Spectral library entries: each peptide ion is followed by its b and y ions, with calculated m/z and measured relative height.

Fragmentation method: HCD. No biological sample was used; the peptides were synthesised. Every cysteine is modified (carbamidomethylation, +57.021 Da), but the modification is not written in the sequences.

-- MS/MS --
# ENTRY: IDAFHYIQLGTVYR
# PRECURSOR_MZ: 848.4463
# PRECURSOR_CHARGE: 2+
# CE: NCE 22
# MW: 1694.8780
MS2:
175.119(77) [y1],
229.118(33) [b2],
300.155(120) [b3],
338.182(72) [y2],
437.251(48) [y3],
447.224(43) [b4],
538.298(64) [y4],
584.283(390) [b5],
595.320(238) [y5],
625.338(619) [y10++],
698.872(204) [y11++],
708.404(155) [y6],
734.391(1000) [y12++],
747.346(395) [b6],
791.904(148) [y13++],
836.462(373) [y7],
860.430(234) [b7],
949.547(424) [y8],
988.489(101) [b8],
1101.573(122) [b9],
1112.610(462) [y9],
1249.669(166) [y10],
1259.642(17) [b11],
1358.710(20) [b12],
1396.737(10) [y11],
1521.774(31) [b13]

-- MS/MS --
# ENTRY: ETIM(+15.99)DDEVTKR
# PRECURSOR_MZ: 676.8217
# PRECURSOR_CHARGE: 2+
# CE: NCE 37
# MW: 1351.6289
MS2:
175.119(472) [y1],
231.098(230) [b2],
303.214(122) [y2],
344.182(42) [b3],
374.203(48) [y6++],
404.262(342) [y3],
431.717(46) [y7++],
503.330(333) [y4],
505.235(191) [y8++],
561.777(67) [y9++],
612.300(15) [y10++],
632.373(590) [y5],
747.400(577) [y6],
862.427(1000) [y7],
1009.462(363) [y8],
1122.546(56) [y9]

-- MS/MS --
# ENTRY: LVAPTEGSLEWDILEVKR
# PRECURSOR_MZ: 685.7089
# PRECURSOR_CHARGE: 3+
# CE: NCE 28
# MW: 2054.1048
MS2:
175.119(52) [y1],
213.160(379) [b2],
284.197(110) [b3],
303.214(23) [y2],
322.708(10) [y5++],
379.250(23) [y6++],
402.282(38) [y3],
529.803(29) [y8++],
531.325(64) [y4],
594.325(12) [y9++],
644.409(78) [y5],
694.383(36) [y11++],
722.893(131) [y12++],
757.493(52) [y6],
787.415(137) [y13++],
837.938(251) [y14++],
872.520(57) [y7],
886.465(973) [y15++],
921.983(1000) [y16++],
971.518(68) [y17++],
1058.599(85) [y8],
1187.642(57) [y9],
1300.726(22) [y10],
1444.779(28) [y12],
1573.822(10) [y13]

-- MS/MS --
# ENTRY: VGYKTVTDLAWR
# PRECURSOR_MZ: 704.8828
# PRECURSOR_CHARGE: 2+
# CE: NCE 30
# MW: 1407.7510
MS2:
157.097(14) [b2],
175.119(102) [y1],
320.160(69) [b3],
361.198(39) [y2],
432.235(46) [y3],
448.255(90) [b4],
545.306(472) [y9++],
545.319(472) [y4],
549.303(140) [b5],
617.827(12) [b11++],
626.838(123) [y10++],
648.372(85) [b6],
655.349(191) [y11++],
660.346(97) [y5],
749.419(11) [b7],
761.394(347) [y6],
860.462(399) [y7],
864.446(62) [b8],
961.510(1000) [y8],
1048.567(16) [b10],
1089.605(133) [y9],
1234.647(13) [b11],
1252.668(13) [y10]

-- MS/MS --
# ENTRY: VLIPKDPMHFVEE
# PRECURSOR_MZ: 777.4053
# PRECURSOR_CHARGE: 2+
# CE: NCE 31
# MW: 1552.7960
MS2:
148.060(40) [y1],
213.160(1000) [b2],
277.103(53) [y2],
326.244(74) [b3],
376.171(41) [y3],
516.289(170) [b9++],
523.240(30) [y4],
566.261(22) [y9++],
589.823(99) [b10++],
614.787(353) [y10++],
639.357(24) [b11++],
660.299(117) [y5],
666.419(64) [b6],
671.329(60) [y11++],
703.879(33) [b12++],
888.392(236) [y7],
894.512(81) [b8],
1003.419(78) [y8],
1031.571(38) [b9],
1131.514(53) [y9],
1178.639(19) [b10],
1228.567(529) [y10],
1341.651(34) [y11]

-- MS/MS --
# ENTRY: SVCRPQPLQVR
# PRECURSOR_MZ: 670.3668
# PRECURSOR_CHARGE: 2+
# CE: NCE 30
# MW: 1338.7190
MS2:
175.119(547) [y1],
187.108(62) [b2],
347.138(58) [b3],
402.246(53) [y3],
503.239(303) [b4],
612.383(156) [y5],
728.351(224) [b6],
837.494(1000) [y7],
938.488(198) [b8],
1066.546(226) [b9],
1165.615(260) [b10]

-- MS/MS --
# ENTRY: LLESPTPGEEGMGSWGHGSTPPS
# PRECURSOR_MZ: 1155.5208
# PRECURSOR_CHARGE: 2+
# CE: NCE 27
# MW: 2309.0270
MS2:
203.103(66) [y2],
227.175(135) [b2],
300.155(1000) [y3],
356.218(65) [b3],
401.203(55) [y4],
443.250(124) [b4],
540.303(16) [b5],
641.350(226) [b6],
739.337(77) [y8],
835.349(273) [y17++],
924.467(33) [b9],
925.416(93) [y9],
934.399(431) [y19++],
977.915(289) [y20++],
1005.947(24) [b20++],
1042.437(64) [y21++],
1053.510(60) [b10],
1054.473(22) [b21++],
1069.470(83) [y11],
1110.531(24) [b11],
1241.572(31) [b12],
1257.532(87) [y13],
1386.574(29) [y14],
1669.691(116) [y17]

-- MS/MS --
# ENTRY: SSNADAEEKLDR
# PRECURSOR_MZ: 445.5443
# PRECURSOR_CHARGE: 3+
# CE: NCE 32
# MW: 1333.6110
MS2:
175.071(642) [b2],
175.119(799) [y1],
266.166(65) [y4++],
289.114(51) [b3],
290.146(336) [y2],
330.687(150) [y5++],
360.151(27) [b4],
395.209(121) [y6++],
403.230(702) [y3],
430.727(1000) [y7++],
475.178(4) [b5],
488.241(770) [y8++],
523.759(950) [y9++],
531.325(513) [y4],
580.781(471) [y10++],
624.297(156) [y11++],
660.367(577) [y5],
789.410(422) [y6],
860.447(434) [y7],
975.474(462) [y8],
1046.511(100) [y9]

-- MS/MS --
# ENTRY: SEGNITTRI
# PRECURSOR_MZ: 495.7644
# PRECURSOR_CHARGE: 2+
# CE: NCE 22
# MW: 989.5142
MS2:
132.102(299) [y1],
217.082(516) [b2],
388.146(140) [b4],
389.251(175) [y3],
430.217(544) [b8++],
490.298(1000) [y4],
501.230(175) [b5],
603.382(145) [y5],
717.425(259) [y6],
774.447(870) [y7]

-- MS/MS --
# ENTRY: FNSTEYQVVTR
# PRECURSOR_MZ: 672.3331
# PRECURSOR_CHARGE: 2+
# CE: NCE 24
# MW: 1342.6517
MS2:
175.119(134) [y1],
262.119(742) [b2],
276.167(284) [y2],
349.151(178) [b3],
375.235(265) [y3],
450.198(43) [b4],
474.303(248) [y4],
498.261(21) [y8++],
541.777(54) [y9++],
579.241(91) [b5],
598.799(68) [y10++],
602.362(290) [y5],
742.304(37) [b6],
765.425(684) [y6],
870.363(45) [b7],
894.468(490) [y7],
969.431(38) [b8],
995.516(398) [y8],
1068.500(42) [b9],
1082.548(1000) [y9],
1169.547(28) [b10],
1196.591(62) [y10]

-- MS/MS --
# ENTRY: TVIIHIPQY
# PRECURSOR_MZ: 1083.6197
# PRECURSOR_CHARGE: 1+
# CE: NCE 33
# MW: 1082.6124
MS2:
201.123(70) [b2],
310.140(12) [y2],
314.207(239) [b3],
407.193(198) [y3],
427.292(158) [b4],
520.277(25) [y4],
564.350(1000) [b5],
657.336(32) [y5],
677.434(440) [b6],
770.420(5) [y6],
902.546(4) [b8]

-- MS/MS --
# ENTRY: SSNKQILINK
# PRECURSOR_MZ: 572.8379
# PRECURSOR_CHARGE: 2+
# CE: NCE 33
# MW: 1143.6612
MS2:
147.113(534) [y1],
175.071(94) [b2],
261.156(1000) [y2],
374.240(252) [y3],
417.209(105) [b4],
487.324(244) [y4],
545.268(248) [b5],
600.408(191) [y5],
658.352(432) [b6],
728.466(214) [y6],
771.436(364) [b7],
856.561(138) [y7],
884.520(196) [b8]

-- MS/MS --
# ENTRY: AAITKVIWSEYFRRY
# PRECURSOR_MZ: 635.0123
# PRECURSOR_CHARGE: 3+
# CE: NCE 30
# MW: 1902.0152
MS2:
143.081(106) [b2],
182.081(33) [y1],
256.166(110) [b3],
321.180(6) [y4++],
338.182(13) [y2],
357.213(114) [b4],
402.711(79) [y5++],
467.233(5) [y6++],
485.308(13) [b5],
494.283(3) [y3],
510.749(25) [y7++],
584.377(43) [b6],
603.788(131) [y8++],
660.330(331) [y9++],
697.461(14) [b7],
709.864(666) [y10++],
773.912(474) [y11++],
804.415(8) [y5],
824.436(1000) [y12++],
880.978(270) [y13++],
916.496(38) [y14++],
1020.490(3) [y7]

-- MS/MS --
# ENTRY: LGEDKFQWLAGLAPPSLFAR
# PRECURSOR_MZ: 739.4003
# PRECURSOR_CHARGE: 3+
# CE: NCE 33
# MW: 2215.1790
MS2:
171.113(51) [b2],
175.119(25) [y1],
246.156(7) [y2],
345.700(77) [y6++],
393.224(13) [y3],
394.227(476) [y7++],
409.706(8) [b7++],
415.182(27) [b4],
429.745(10) [y8++],
502.745(63) [b8++],
506.309(13) [y4],
543.277(27) [b5],
559.287(43) [b9++],
593.341(40) [y5],
594.806(33) [b10++],
623.317(82) [b11++],
679.859(13) [b12++],
690.393(193) [y6],
715.377(6) [b13++],
787.446(1000) [y7],
818.404(86) [b7],
858.483(234) [y8],
971.567(32) [y9],
1004.484(94) [b8],
1028.589(131) [y10],
1099.626(97) [y11],
1117.568(31) [b9],
1188.605(23) [b10],
1212.710(6) [y12],
1245.626(92) [b11],
1358.710(11) [b12],
1429.747(14) [b13]